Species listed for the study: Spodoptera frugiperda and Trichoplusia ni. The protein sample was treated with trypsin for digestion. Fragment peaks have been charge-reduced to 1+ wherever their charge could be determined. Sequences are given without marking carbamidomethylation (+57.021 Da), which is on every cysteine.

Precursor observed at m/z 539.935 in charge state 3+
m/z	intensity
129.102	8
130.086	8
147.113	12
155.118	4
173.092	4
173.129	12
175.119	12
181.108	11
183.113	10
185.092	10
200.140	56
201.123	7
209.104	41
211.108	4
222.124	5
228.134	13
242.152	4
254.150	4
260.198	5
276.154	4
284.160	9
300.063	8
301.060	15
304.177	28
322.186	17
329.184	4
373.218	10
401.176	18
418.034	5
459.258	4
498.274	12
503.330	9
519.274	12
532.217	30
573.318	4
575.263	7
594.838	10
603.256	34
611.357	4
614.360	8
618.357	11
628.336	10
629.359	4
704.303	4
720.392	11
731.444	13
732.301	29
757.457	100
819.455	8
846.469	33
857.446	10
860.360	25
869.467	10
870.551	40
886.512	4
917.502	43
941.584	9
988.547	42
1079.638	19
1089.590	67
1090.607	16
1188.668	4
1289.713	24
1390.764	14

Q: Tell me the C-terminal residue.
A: Lysine (K).

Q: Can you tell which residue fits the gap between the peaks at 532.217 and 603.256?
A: Here the gap is 71.039, a match for alanine (A) with its residue mass of 71.037.

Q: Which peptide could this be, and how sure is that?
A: RN[+0.9840]EMAEQLQQLEK, probability 98%

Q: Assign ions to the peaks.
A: 603.26 [b5]; 532.22 [b4]; 732.30 [b6]; 860.36 [b7]; 401.18 [b3]; 147.11 [y1]; 869.47 [y7-NH3]; 628.34 [y5-NH3]; 129.10 [y1-H2O]; 130.09 [y1-NH3]; 575.26 [a5]; 276.15 [y2]; 704.30 [a6]; 886.51 [y7]

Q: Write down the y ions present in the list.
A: y1, y2 and y7.

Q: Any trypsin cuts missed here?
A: Total missed: 1 (after R1).

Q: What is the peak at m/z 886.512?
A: The peak at m/z 886.512 is the ion y7, which here means the last 7 residues (QLQQLEK), charge 1+.